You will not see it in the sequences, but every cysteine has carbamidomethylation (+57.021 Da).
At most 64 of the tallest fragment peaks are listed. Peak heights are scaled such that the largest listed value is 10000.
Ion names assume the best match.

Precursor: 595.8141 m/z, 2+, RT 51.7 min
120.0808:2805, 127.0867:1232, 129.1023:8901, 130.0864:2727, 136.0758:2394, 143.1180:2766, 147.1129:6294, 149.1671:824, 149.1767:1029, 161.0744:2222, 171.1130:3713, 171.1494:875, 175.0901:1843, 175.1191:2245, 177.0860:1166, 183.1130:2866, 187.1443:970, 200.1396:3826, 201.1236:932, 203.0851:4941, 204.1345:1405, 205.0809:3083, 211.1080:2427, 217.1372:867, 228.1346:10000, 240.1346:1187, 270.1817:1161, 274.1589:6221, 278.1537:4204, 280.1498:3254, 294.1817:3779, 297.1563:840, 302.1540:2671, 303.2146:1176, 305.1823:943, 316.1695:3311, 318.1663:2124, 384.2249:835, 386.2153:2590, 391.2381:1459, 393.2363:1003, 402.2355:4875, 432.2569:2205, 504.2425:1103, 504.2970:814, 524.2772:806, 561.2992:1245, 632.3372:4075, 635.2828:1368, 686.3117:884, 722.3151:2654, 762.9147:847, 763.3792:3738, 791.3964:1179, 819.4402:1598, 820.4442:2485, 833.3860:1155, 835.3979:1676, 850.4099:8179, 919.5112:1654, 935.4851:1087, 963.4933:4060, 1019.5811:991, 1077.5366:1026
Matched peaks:
- y(1), 147.1129
- y(2), 303.2146
- y(3), 432.2569
- y(4), 561.2992
- y(5), 632.3372
- y(6), 763.3792
- y(7), 850.4099
- y(8), 963.4933
- y(9), 1077.5366
- b(2), 228.1346
- y(1)-H2O, 129.1023
- y(1)-NH3, 130.0864
- y(7)-NH3, 833.3860
- b(2)-NH3, 211.1080
- a(2), 200.1396
Call: LNLSMAEERK
Certainty: 0.99
Modifications: none; Formula: C49H87N15O17S; Monoisotopic mass: 1189.6125 Da; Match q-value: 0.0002; Protein match: TolC family protein (HMPREF0397_1344, D5RDQ9)
Further peaks fit a co-eluting peptide: KEFSALDPTGK, charge 2, m/z 596.81; its peaks: y(2) 204.1345, y(3) 305.1823, y(4) 402.2355, b(7) 791.3964, y(9) 935.4851

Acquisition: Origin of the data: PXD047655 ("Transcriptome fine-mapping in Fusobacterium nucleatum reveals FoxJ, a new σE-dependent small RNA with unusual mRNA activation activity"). Taxon: Fusobacterium nucleatum subsp. nucleatum ATCC 23726. Proteolysis was carried out with trypsin. MS instrument: Orbitrap Fusion | fragmentation: HCD.